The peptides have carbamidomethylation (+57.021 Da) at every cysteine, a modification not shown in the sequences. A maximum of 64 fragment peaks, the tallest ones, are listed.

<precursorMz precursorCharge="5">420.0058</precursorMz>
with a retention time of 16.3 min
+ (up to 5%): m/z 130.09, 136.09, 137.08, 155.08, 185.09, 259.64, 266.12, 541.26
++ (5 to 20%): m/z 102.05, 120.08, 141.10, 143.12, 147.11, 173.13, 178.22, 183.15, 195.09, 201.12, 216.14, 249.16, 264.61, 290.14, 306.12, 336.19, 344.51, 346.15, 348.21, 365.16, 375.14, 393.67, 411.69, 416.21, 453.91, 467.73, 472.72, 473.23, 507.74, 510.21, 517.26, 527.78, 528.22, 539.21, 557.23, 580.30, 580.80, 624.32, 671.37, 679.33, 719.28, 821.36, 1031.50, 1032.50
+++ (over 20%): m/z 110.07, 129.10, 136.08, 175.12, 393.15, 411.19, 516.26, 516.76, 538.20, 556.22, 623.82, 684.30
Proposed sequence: QSSQPAETDSMSLSEKSRK (0.55)
Neutral mass: 2094.993 Da
Fragment annotation:
mz,ion
129.10,y1-H2O
147.11,y1
216.14,b2
259.64,y4^2
467.73,y8^2
472.72,b9^2
510.21,b5-H2O
516.26,b10^2
528.22,b5
556.22,y15^3
1031.50,b10
1032.50,b10+i

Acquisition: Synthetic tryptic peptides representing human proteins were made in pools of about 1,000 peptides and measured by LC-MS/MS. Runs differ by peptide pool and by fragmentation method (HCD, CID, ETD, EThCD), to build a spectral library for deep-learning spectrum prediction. Recorded for this sample: run type: standard; material: synthetic tryptic peptide pool. Mass spectrometer: Orbitrap Fusion ETD. Fragmentation method: HCD. Fragment masses are of low resolution, good to about 0.5 m/z. No biological sample was used; the peptides were synthesised.